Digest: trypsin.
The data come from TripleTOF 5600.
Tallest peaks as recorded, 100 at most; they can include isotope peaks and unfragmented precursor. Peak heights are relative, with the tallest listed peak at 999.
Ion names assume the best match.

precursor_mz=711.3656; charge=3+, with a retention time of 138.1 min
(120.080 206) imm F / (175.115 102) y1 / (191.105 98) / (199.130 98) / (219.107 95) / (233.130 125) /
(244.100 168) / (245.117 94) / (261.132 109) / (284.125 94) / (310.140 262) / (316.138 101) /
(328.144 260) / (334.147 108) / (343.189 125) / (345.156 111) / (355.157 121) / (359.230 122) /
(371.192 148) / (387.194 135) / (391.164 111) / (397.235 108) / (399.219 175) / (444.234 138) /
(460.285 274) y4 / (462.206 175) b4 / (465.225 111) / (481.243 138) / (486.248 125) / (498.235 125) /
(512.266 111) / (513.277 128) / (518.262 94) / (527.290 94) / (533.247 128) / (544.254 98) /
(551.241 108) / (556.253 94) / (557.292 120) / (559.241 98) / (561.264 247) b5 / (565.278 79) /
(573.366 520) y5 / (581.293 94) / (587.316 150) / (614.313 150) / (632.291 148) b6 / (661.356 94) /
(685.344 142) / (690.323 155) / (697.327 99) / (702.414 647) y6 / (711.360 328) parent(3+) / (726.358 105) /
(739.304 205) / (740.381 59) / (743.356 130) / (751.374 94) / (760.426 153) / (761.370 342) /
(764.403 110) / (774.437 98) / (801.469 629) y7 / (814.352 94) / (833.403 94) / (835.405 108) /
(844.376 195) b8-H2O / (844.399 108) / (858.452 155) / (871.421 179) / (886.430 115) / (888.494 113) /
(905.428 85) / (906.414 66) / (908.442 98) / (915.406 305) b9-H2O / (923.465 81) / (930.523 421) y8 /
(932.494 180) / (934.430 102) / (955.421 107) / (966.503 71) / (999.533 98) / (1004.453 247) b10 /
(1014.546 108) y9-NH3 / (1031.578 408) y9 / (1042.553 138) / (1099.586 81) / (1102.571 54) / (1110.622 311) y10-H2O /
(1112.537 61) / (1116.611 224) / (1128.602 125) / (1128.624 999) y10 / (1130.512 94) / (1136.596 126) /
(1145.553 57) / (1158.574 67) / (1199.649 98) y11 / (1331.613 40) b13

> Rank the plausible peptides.
FADQVAETAAPTEVELTALR
Confidence: 99%